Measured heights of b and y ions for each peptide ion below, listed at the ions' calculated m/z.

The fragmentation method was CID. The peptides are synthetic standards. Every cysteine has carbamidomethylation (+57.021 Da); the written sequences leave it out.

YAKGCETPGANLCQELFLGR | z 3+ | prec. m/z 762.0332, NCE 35
232.140	104	y_2
235.108	3	b_2
303.192	2	y_5++
345.224	173	y_3
355.152	9	b_6++
363.203	10	b_3
405.676	3	b_7++
420.224	9	b_4
431.743	26	y_7++
454.203	23	b_8++
482.713	17	b_9++
492.293	419	y_4
511.758	86	y_8++
518.232	53	b_10++
568.300	92	y_9++
575.253	87	b_11++
580.255	20	b_5
605.377	252	y_5
625.322	71	y_10++
631.795	185	b_12++
689.351	32	y_12++
709.297	108	b_6
711.811	90	b_13++
734.420	269	y_6
737.877	999	y_13++
775.840	30	b_14++
788.401	170	y_14++
810.345	537	b_7
840.361	142	b_15++
852.922	14	y_15++
862.478	270	y_7
896.903	218	b_16++
907.398	78	b_8
932.938	12	y_16++
961.448	118	y_17++
964.419	42	b_9
970.438	175	b_17++
1022.509	489	y_8
1025.496	80	y_18++
1026.979	267	b_18++
1035.456	132	b_10
1055.490	67	b_19++
1061.014	15	y_19++
1135.593	121	y_9
1149.499	97	b_11
1249.636	59	y_10
1262.583	76	b_12
1377.694	20	y_12
1422.614	18	b_13
1474.747	9	y_13
1575.795	1	y_14

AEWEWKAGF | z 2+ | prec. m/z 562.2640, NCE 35
166.086	126	y_1
201.087	372	b_2
223.108	68	y_2
294.145	72	y_3
369.184	221	y_6++
387.166	144	b_3
422.240	234	y_4
451.214	90	b_7++
462.224	999	y_7++
479.725	253	b_8++
516.209	324	b_4
526.745	120	y_8++
608.319	556	y_5
702.288	159	b_5
737.362	264	y_6
830.383	63	b_6
901.420	102	b_7
923.441	447	y_7
958.442	157	b_8

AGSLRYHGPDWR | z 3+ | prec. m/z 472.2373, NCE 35
175.119	11	y_1
181.103	18	y_2++
216.098	7	b_3
243.145	13	b_5++
287.143	45	y_4++
315.653	63	y_5++
324.677	3	b_6++
329.182	6	b_4
361.198	785	y_2
384.183	38	y_6++
393.206	212	b_7++
421.717	239	b_8++
465.714	287	y_7++
476.225	21	y_3
485.283	16	b_5
527.757	999	b_10++
543.765	23	y_8++
573.278	107	y_4
600.307	52	y_9++
630.299	274	y_5
643.823	151	y_10++
648.346	27	b_6
672.334	175	y_11++
767.358	11	y_6
785.405	87	b_7
842.427	21	b_8
930.422	2	y_7

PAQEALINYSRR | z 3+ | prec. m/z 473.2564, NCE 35
166.114	1	y_2++
169.097	85	b_2
175.119	17	y_1
291.161	2	y_4++
297.156	83	b_3
331.220	6	y_2
348.183	17	y_5++
404.725	43	y_6++
418.252	7	y_3
426.198	36	b_4
461.267	58	y_7++
496.785	245	y_8++
497.235	245	b_5
561.307	418	y_9++
581.315	4	y_4
610.320	71	b_6
622.325	13	b_11++
625.336	902	y_10++
660.855	999	y_11++
695.358	12	y_5
723.404	9	b_7
837.446	5	b_8
921.526	1	y_7
1000.510	1	b_9
1087.542	1	b_10

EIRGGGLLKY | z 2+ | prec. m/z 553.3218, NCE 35
182.081	44	y_1
243.134	9	b_2
257.143	4	b_5++
297.186	2	y_5++
310.176	148	y_2
342.195	5	b_7++
354.208	6	y_7++
399.235	31	b_3
423.260	39	y_3
432.259	7	y_8++
456.257	4	b_4
462.785	78	b_9++
488.801	318	y_9++
513.278	10	b_5
536.344	81	y_4
570.299	9	b_6
593.366	5	y_5
650.387	4	y_6
683.383	194	b_7
707.409	19	y_7
796.468	999	b_8
863.510	9	y_8
924.562	72	b_9
976.594	2	y_9

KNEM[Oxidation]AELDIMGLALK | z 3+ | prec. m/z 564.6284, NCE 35
166.121	3	y_3++
243.145	13	b_2
251.173	15	y_5++
260.115	99	b_4++
260.197	99	y_2
316.694	78	y_6++
331.234	118	y_3
360.155	111	b_6++
372.188	8	b_3
373.236	186	y_7++
416.697	88	b_7++
430.749	100	y_8++
444.318	132	y_4
474.211	414	b_8++
487.291	145	y_9++
501.340	999	y_5
519.223	74	b_4
530.753	645	b_9++
587.331	123	y_11++
590.260	42	b_5
596.273	768	b_10++
624.784	107	b_11++
632.380	933	y_6
660.849	79	y_12++
681.326	292	b_12++
716.844	532	b_13++
719.303	186	b_6
725.370	91	y_13++
745.464	161	y_7
773.386	520	b_14++
782.391	65	y_14++
832.387	74	b_7
860.491	252	y_8
947.414	234	b_8
973.575	55	y_9
1060.498	127	b_9

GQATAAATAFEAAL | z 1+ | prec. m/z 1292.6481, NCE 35
358.172	1	b_4
403.219	1	y_4
429.209	4	b_5
500.246	12	b_6
550.287	4	y_5
571.283	28	b_7
621.324	3	y_6
672.331	37	b_8
722.372	29	y_7
743.368	88	b_9
793.409	23	y_8
864.446	18	y_9
890.437	94	b_10
935.483	10	y_10
1019.479	270	b_11
1036.531	19	y_11
1090.516	562	b_12
1107.568	21	y_12
1161.553	999	b_13
1235.627	1	y_13

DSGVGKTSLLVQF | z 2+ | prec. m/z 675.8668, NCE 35
203.066	3	b_2
260.088	19	b_3
294.145	284	y_2
323.164	5	b_7++
359.156	94	b_4
393.213	138	y_3
416.178	21	b_5
423.222	12	b_9++
468.282	8	y_8++
479.764	126	b_10++
506.297	161	y_4
529.298	469	b_11++
544.273	101	b_6
546.327	31	y_10++
574.837	24	y_11++
593.327	452	b_12++
618.353	62	y_12++
619.381	83	y_5
645.320	65	b_7
706.413	36	y_6
732.352	64	b_8
807.461	61	y_7
845.436	325	b_9
935.556	26	y_8
958.520	508	b_10
992.578	208	y_9
1057.589	999	b_11
1091.646	8	y_10
1148.667	6	y_11
1185.647	36	b_12
1235.699	1	y_12

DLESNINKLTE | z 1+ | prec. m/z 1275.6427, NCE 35
358.161	14	b_3
362.192	2	y_3
445.193	34	b_4
490.287	172	y_4
559.236	116	b_5
604.330	337	y_5
672.320	602	b_6
717.414	77	y_6
786.363	172	b_7
831.457	77	y_7
914.458	192	b_8
918.489	187	y_8
1027.542	999	b_9
1047.532	59	y_9
1128.589	222	b_10
1160.616	102	y_10

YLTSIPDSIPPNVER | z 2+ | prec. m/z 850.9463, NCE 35
277.155	9	b_2
304.162	2	y_2
378.202	16	b_3
403.230	4	y_3
465.234	14	b_4
517.273	2	y_4
562.291	27	y_10++
578.318	122	b_5
614.326	13	y_5
618.833	3	y_11++
662.349	1	y_12++
675.371	3	b_6
711.378	531	y_6
790.398	10	b_7
824.462	19	y_7
877.430	11	b_8
911.495	16	y_8
990.514	90	b_9
1026.521	7	y_9
1087.567	5	b_10
1123.574	999	y_10
1184.620	2	b_11
1236.658	14	y_11
1298.663	3	b_12
1323.690	15	y_12
1397.731	3	b_13
1424.738	10	y_13
1526.774	6	b_14
1537.822	1	y_14

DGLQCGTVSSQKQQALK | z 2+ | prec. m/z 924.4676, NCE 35
260.197	7	y_2
286.140	18	b_3
331.234	27	y_3
414.198	19	b_4
459.293	48	y_4
465.772	7	y_8++
509.288	5	y_9++
574.229	43	b_5
587.351	70	y_5
609.346	11	y_11++
631.250	14	b_6
631.296	14	b_12++
637.857	24	y_12++
695.325	14	b_13++
715.446	122	y_6
717.872	92	y_13++
732.298	44	b_7
759.354	39	b_14++
781.901	137	y_14++
794.873	52	b_15++
831.367	73	b_8
838.443	77	y_15++
843.505	64	y_7
851.415	37	b_16++
866.954	999	y_16++
918.399	1	b_9
930.537	52	y_8
1005.431	13	b_10
1017.569	465	y_9
1116.637	199	y_10
1133.489	16	b_11
1217.685	63	y_11
1261.584	17	b_12
1274.706	162	y_12
1389.643	48	b_13
1434.737	136	y_13
1517.701	48	b_14
1562.796	3	y_14
1588.738	30	b_15
1675.880	1	y_15
1701.823	25	b_16

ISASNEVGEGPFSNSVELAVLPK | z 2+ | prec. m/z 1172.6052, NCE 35
357.250	102	y_3
359.193	3	b_4
456.318	43	y_4
473.235	16	b_5
527.355	64	y_5
602.278	39	b_6
640.439	51	y_6
652.366	15	y_12++
701.346	92	b_7
729.404	17	y_14++
758.368	34	b_8
769.482	72	y_7
793.925	12	y_15++
822.436	27	y_16++
868.550	43	y_8
871.970	30	y_17++
887.411	103	b_9
936.491	31	y_18++
944.432	106	b_10
955.582	96	y_9
993.513	33	y_19++
1037.029	53	y_20++
1041.485	23	b_11
1069.625	117	y_10
1072.547	57	y_21++
1116.063	14	y_22++
1156.657	201	y_11
1188.553	43	b_12
1275.585	39	b_13
1303.726	33	y_12
1389.628	45	b_14
1400.778	433	y_13
1457.800	952	y_14
1476.660	16	b_15
1575.729	41	b_16
1586.842	171	y_15
1643.864	999	y_16
1704.771	37	b_17
1742.932	226	y_17
1817.855	61	b_18
1871.975	71	y_18
1888.892	35	b_19
1986.018	6	y_19
1987.961	197	b_20